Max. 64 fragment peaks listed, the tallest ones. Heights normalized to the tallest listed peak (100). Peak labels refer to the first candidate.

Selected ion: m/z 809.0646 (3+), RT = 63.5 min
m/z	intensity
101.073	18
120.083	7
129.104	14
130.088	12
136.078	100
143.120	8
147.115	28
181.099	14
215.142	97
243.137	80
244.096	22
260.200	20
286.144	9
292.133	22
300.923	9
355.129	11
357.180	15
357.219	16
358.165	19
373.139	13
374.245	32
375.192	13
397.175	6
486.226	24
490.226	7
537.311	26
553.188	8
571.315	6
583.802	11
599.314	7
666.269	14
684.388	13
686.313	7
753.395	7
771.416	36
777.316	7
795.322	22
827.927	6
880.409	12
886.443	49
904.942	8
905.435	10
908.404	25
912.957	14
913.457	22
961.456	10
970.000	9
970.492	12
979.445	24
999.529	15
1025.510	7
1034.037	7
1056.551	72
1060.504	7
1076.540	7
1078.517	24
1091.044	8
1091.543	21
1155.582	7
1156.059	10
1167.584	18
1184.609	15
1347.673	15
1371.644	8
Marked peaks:
mz,ion
147.115,y1 +K
260.200,y2 +L
374.245,y3 +N
537.311,y4 +Y
771.416,y6 +SF
886.443,y7 +D
999.529,y8 +L
1056.551,y9 +G
1184.609,y10 +Q
1347.673,y11 +Y
970.492,y17^2
243.137,b2 +IE
358.165,b3 +D
486.226,b4 +Q
599.314,b5 +L
795.322,b7 +GD(+23.96)
908.404,b8 +L
979.445,b9 +A
1078.517,b10 +V
129.104,y1-H2O
130.088,y1-NH3
357.219,y3-NH3
1167.584,y10-NH3
583.802,y10-H2O^2
904.942,y16-H2O^2
905.435,y16-NH3^2
1025.510,y18-H2O^2
777.316,b7-H2O
1060.504,b10-H2O
215.142,a2
571.315,a5
880.409,a8
244.096,DQ internal
286.144,GLD internal
292.133,YQ internal
355.129,EDQ-H2O internal
357.180,DQL internal
373.139,EDQ internal
101.073,Q immonium
120.083,F immonium
136.078,Y immonium
Candidate peptides:
1) IEDQLGDLAVYQGLDSFYNLK plus an aluminium ion in place of three protons (+23.958 Da), site not determined [0.90]
Taxon: Carnobacterium divergens
Neutral mass: 2424.172 Da

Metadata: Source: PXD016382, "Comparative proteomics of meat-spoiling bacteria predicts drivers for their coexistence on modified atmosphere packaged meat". Cells lysed in 8 M urea by bead beating, reduced (DTT), alkylated (chloroacetamide), trypsin digested, desalted; nanoLC C18 50 min gradient on Q Exactive HF-X, DDA, HCD, positive mode, label-free quantification. Recorded for this sample: material: bacterial cells; medium: meat simulation medium; time: exponential growth phase. The proteins underwent trypsin digestion. The fragmentation method was HCD, and the measurements were made on Q Exactive HF-X.